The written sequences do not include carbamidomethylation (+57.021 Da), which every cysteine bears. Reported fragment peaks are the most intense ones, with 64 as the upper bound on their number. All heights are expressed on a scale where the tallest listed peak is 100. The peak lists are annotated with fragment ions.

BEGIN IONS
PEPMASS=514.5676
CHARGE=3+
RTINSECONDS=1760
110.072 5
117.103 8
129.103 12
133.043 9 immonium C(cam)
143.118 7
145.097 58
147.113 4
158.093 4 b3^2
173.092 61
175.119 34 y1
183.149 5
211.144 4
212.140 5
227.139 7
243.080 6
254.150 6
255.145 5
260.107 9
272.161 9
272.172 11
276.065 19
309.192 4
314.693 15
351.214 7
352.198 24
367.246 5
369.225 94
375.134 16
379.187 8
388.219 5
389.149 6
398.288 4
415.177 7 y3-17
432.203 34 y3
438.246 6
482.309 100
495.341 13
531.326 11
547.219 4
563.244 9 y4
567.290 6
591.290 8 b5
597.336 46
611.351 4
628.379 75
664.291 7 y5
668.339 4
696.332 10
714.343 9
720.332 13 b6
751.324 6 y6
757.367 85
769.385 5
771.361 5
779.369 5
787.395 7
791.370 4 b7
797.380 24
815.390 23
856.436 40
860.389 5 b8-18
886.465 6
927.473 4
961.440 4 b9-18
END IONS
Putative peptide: TGRFEEASTMPCR
Estimated probability: 0.90
Modified residues: only the fixed ones
Calculated monoisotopic mass: 1540.6762 Da
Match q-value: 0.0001
Protein: Transducin beta-like protein 2 (Tbl2, Q9R099)
Precursor neutral mass: 1540.681 Da
Stretches of unproven order: T1-R3, F4-E5, P11-C12
Apparently also in the isolation window: TAVCDIPPR, 2+, precursor 514.77. Ions: b2 173.092; b3 272.161; y2 272.172; y3 369.225; y4 482.309; b5 547.219; y5 597.336; y6 757.367; y7 856.436; y8 927.473

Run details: The origin of the sample is Mus musculus. Sample conditions: strain: C57BL/6J; material: isolated lung alveolar type 2 cells; genotype: Sftpc I73T knock-in with Emc3 deletion in AT2 cells (I73T/CreERT;Emc3 flox/flox). Digest: trypsin. Fragmentation by HCD; spectra measured on Q Exactive HF.